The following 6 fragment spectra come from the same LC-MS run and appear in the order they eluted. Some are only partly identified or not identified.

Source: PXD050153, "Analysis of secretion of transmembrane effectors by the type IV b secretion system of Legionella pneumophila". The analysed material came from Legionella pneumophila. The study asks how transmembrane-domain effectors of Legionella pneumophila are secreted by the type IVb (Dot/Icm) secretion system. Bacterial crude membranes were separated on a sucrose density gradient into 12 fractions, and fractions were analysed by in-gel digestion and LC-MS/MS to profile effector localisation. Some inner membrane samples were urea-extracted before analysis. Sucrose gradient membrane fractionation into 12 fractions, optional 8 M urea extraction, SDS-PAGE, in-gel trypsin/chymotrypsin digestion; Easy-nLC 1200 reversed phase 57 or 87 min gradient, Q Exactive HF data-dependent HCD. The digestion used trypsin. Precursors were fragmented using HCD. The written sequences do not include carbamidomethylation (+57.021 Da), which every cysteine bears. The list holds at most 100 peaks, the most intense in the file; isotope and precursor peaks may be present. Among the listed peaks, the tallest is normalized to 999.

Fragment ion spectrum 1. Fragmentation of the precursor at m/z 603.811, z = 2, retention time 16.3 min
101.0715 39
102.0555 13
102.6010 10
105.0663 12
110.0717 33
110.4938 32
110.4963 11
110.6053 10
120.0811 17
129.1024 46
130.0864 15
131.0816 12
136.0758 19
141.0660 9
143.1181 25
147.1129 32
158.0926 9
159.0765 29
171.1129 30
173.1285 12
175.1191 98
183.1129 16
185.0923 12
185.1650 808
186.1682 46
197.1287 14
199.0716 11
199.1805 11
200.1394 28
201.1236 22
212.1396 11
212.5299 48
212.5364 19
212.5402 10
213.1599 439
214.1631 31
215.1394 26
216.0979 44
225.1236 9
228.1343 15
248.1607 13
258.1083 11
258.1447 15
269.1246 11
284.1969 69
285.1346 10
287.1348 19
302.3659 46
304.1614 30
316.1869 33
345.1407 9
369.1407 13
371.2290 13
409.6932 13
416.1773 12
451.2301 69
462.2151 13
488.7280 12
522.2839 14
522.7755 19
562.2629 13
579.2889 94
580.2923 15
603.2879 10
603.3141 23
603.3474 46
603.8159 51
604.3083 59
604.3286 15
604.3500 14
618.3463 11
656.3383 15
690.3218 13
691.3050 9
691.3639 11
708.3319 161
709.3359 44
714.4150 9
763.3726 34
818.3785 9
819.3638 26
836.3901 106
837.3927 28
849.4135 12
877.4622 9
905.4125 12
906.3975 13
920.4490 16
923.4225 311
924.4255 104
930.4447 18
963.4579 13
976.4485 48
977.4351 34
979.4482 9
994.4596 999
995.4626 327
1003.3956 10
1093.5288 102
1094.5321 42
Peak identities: 175.12: y1 +R, 304.16: y2 +E, 451.23: y3 +F, 579.29: y4 +Q, 708.33: y5 +Q(deam), 836.39: y6 +Q, 923.42: y7 +S, 462.22: y7++, 994.46: y8 +A, 1093.53: y9 +V, 213.16: b2 +IV, 284.20: b3 +A, 371.23: b4 +S, 158.09: y1-NH3, 287.13: y2-NH3, 562.26: y4-NH3, 690.32: y5-H2O, 691.31: y5-NH3, 818.38: y6-H2O, 819.36: y6-NH3, 409.69: y6-H2O++, 905.41: y7-H2O, 906.40: y7-NH3, 976.45: y8-H2O, 977.44: y8-NH3, 488.73: y8-H2O++, 185.17: a2, 131.08: int. AS-CO, 141.07: int. AS-H2O, 143.12: int. VA-CO, 159.08: int. AS, 171.11: int. VA, 216.10: int. SQ, 258.11: int. QQ(deam), 258.14: int. VAS, 345.14: int. SQQ(deam), 416.18: int. ASQQ(deam), 101.07: immonium Q, 102.06: immonium E, 120.08: immonium F, 186.17: a2 M+1, 214.16: b2 M+1, 580.29: y4 M+1, 709.34: y5 M+1, 837.39: y6 M+1, 924.43: y7 M+1, 995.46: y8 M+1, 1094.53: y9 M+1
Matches:
  IVASQQ(deam)QFER, 98%

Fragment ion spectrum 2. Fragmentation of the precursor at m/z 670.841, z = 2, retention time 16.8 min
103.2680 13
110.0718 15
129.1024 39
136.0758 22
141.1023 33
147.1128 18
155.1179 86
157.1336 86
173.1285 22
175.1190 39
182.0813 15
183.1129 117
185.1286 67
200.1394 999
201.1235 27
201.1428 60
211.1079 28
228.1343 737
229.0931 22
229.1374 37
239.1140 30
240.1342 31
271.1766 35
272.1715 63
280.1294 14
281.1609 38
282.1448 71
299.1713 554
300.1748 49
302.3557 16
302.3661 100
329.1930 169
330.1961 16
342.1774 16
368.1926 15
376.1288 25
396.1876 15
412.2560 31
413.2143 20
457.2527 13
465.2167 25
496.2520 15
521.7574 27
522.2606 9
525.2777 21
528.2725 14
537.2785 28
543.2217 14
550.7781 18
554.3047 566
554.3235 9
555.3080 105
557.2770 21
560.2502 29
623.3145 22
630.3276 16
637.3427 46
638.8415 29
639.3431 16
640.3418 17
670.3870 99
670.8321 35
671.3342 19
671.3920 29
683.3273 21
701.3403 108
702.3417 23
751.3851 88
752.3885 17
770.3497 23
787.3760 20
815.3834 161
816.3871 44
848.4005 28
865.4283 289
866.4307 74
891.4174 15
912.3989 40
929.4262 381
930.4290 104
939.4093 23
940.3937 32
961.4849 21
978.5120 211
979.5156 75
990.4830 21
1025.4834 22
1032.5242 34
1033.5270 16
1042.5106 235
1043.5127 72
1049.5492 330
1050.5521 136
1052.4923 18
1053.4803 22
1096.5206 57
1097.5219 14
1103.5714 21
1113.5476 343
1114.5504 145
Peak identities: 175.12: y1 +R, 272.17: y2 +P, 329.19: y3 +G, 457.25: y4 +Q, 554.30: y5 +P, 701.34: y6 +M(ox), 815.38: y7 +N, 929.43: y8 +N, 465.22: y8++, 1042.51: y9 +L, 521.76: y9++, 1113.55: y10 +A, 557.28: y10++, 228.13: b2 +NI, 299.17: b3 +A, 412.26: b4 +L, 640.34: b6 +NN, 787.38: b7 +M(ox), 537.28: y5-NH3, 637.34: y6-CH4SO, 751.39: y7-CH4SO, 865.43: y8-CH4SO, 912.40: y8-NH3, 978.51: y9-CH4SO, 1025.48: y9-NH3, 1049.55: y10-CH4SO, 1096.52: y10-NH3, 525.28: y10-CH4SO++, 211.11: b2-NH3, 281.16: b3-H2O, 282.14: b3-NH3, 623.31: b6-NH3, 770.35: b7-NH3, 1052.49: b10-NH3, 200.14: a2, 271.18: a3, 638.84: precursor-CH4SO++, 157.13: int. IA-CO, 185.13: int. IA, 229.09: int. NN, 342.18: int. LNN, 376.13: int. NNM(ox), 413.21: int. ALNN, 201.14: a2 M+1, 229.14: b2 M+1, 300.17: b3 M+1, 330.20: y3 M+1, 522.26: y9++ M+1, 555.31: y5 M+1, 639.34: precursor-CH4SO++ M+1, 702.34: y6 M+1, 752.39: y7-CH4SO M+1, 816.39: y7 M+1, 866.43: y8-CH4SO M+1, 930.43: y8 M+1, 979.52: y9-CH4SO M+1, 1043.51: y9 M+1, 1050.55: y10-CH4SO M+1, 1097.52: y10-NH3 M+1, 1114.55: y10 M+1
Matches:
  NIALNNM(ox)PQGPR, 99%

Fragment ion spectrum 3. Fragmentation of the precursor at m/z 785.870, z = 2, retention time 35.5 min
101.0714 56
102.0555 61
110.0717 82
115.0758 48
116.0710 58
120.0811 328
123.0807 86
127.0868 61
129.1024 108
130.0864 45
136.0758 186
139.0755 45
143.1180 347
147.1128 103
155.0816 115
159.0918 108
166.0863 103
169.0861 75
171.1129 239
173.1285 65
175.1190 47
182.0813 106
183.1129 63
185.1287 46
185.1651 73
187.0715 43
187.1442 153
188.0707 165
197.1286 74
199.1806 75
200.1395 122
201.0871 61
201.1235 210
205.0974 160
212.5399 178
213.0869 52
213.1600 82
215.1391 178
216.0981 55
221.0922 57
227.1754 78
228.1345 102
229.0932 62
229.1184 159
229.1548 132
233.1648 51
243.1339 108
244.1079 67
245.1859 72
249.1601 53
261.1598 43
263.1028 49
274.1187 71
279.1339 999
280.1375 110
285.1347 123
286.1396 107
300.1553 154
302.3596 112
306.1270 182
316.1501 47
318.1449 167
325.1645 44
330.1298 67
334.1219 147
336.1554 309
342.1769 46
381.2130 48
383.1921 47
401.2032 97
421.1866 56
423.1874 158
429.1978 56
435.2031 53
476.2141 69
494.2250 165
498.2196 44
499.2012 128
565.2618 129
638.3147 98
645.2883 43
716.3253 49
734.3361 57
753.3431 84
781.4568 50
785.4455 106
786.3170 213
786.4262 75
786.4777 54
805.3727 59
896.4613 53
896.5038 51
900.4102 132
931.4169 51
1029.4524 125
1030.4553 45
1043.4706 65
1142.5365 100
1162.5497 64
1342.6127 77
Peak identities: 147.11: y1 +K, 381.21: y3 +FS, 638.31: y6 +GAE, 753.34: y7 +D, 900.41: y8 +F, 1029.45: y9 +E, 1142.54: y10 +I, 1342.61: y12 +GE(me), 229.12: b2 +VE, 429.20: b4 +GE(me), 129.10: y1-H2O, 130.09: y1-NH3, 1043.47: b10-H2O, 201.12: a2, 401.20: a4, 102.06: immonium E, 120.08: immonium F, 1030.46: y9 M+1
Matches:
  VEGE(me)IEFDGAEFSK, 35%
  VE(me)GEIEFDGAEFSK, 25%
The fragments leave the site open.

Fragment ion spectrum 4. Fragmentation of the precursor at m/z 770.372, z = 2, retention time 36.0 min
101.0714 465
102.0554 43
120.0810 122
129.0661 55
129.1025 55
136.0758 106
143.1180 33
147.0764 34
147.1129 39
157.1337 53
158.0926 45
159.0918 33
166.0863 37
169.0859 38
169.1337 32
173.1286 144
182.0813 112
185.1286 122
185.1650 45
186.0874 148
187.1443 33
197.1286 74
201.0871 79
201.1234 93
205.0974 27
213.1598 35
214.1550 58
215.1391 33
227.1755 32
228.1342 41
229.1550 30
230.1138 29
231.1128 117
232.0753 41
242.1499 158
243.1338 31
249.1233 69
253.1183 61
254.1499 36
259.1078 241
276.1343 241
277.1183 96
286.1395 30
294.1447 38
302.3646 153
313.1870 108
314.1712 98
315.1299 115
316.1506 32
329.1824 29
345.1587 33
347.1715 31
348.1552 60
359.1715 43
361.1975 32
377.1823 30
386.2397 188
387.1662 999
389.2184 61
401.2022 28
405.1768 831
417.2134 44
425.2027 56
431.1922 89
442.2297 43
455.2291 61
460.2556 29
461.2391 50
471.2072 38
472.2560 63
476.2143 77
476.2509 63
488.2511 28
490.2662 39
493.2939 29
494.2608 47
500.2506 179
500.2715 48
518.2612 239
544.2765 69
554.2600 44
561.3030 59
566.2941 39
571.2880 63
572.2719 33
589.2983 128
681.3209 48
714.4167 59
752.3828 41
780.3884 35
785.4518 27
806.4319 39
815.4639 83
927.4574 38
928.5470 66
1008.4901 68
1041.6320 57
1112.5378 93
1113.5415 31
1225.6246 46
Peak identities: 147.11: y1 +K, 566.29: y5, 681.32: y6 +D, 780.39: y7 +V, 927.46: y8 +F, 1112.54: y10 +GQ, 1225.62: y11 +L, 186.09: b2 +NA, 315.13: b3 +E, 129.10: y1-H2O, 455.23: y8-H2O++, 158.09: a2, 101.07: immonium Q, 102.06: immonium E, 120.08: immonium F, 1113.54: y10 M+1
Matches:
  NAELGQFVDFSANK, 75%

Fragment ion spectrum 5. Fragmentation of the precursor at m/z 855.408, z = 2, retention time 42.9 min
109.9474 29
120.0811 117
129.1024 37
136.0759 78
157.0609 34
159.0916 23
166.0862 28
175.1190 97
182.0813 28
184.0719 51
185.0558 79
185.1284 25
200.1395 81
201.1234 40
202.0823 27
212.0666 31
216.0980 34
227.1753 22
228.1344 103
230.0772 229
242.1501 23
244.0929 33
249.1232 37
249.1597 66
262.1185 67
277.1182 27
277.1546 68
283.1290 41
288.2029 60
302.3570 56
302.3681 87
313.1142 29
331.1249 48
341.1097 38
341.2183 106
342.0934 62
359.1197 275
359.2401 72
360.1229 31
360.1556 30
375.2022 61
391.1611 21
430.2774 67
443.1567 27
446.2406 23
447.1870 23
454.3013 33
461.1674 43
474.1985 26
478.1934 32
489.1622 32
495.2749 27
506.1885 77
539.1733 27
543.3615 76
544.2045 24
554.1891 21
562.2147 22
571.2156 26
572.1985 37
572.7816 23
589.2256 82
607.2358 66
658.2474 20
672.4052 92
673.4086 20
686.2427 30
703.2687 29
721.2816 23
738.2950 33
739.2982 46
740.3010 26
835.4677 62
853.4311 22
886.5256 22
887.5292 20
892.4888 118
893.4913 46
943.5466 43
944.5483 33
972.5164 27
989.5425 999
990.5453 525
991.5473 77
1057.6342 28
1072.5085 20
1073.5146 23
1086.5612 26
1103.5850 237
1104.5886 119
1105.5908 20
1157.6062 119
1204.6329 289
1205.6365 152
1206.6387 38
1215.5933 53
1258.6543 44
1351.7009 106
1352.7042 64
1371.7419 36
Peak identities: 175.12: y1 +R, 288.20: y2 +L, 359.24: y3 +A, 430.28: y4 +A, 543.36: y5 +L, 672.41: y6 +E, 835.47: y7 +Y, 892.49: y8 +G, 989.54: y9 +P, 495.27: y9++, 1103.59: y10 +N, 1204.63: y11 +T, 1351.70: y12 +F, 230.08: b2 +NN(deam), 359.12: b3 +E, 506.19: b4 +F, 607.24: b5 +T, 721.28: b6 +N, 972.52: y9-NH3, 1086.56: y10-NH3, 212.07: b2-H2O, 341.11: b3-H2O, 342.09: b3-NH3, 489.16: b4-NH3, 589.23: b5-H2O, 703.27: b6-H2O, 202.08: a2, 331.12: a3, 478.19: a4, 185.13: int. LA, 216.10: int. TN, 249.12: int. FT, 277.12: int. EF, 447.19: int. PGYE, 120.08: immonium F, 136.08: immonium Y, 360.12: b3 M+1, 673.41: y6 M+1, 893.49: y8 M+1, 990.55: y9 M+1, 991.55: y9 M+2, 1104.59: y10 M+1, 1105.59: y10 M+2, 1205.64: y11 M+1, 1206.64: y11 M+2, 1352.70: y12 M+1
Matches:
  NN(deam)EFTNPGYELAALR, 55%
  N(deam)NEFTNPGYELAALR, 45%
The fragments leave the site open.

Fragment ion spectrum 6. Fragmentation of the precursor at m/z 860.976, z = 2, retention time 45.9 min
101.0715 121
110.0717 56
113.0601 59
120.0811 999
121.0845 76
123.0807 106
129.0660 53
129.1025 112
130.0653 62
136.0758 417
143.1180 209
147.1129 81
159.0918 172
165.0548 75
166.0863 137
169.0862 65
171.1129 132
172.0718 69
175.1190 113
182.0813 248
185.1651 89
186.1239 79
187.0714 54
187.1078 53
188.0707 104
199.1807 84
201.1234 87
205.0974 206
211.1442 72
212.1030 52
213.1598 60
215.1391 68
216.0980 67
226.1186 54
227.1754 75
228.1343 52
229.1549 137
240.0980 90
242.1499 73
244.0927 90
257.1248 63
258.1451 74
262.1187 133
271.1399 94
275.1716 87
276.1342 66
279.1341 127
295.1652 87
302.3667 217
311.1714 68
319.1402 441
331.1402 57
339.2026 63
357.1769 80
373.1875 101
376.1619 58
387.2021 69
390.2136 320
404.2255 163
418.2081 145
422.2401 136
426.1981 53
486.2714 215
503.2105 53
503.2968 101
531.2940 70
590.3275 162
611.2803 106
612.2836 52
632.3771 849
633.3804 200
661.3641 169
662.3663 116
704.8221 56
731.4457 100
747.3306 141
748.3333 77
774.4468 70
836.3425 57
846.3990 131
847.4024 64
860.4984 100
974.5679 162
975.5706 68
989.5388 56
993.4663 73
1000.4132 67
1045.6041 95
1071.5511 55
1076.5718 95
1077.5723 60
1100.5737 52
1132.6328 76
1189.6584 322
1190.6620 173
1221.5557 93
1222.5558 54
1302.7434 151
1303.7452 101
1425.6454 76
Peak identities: 147.11: y1 +K, 275.17: y2 +Q, 422.24: y3 +F, 632.38: y5 +PL, 731.45: y6 +V, 974.57: y9 +GSV, 1045.60: y10 +A, 1132.63: y11 +S, 1189.66: y12 +G, 1302.74: y13 +L, 205.10: b2 +FG, 319.14: b3 +N, 418.21: b4 +V, 531.29: b5 +L, 129.10: y1-H2O, 258.15: y2-NH3, 1071.55: b12-NH3, 390.21: a4, 503.30: a5, 216.10: int. GSA, 271.14: int. GNV, 486.27: int. PLFQ, 101.07: immonium Q, 120.08: immonium F, 121.08: immonium F M+1, 633.38: y5 M+1, 975.57: y9 M+1, 1190.66: y12 M+1, 1303.75: y13 M+1
Matches:
  FGNVLGSAGSVVPLFQK selected as M+1, 99%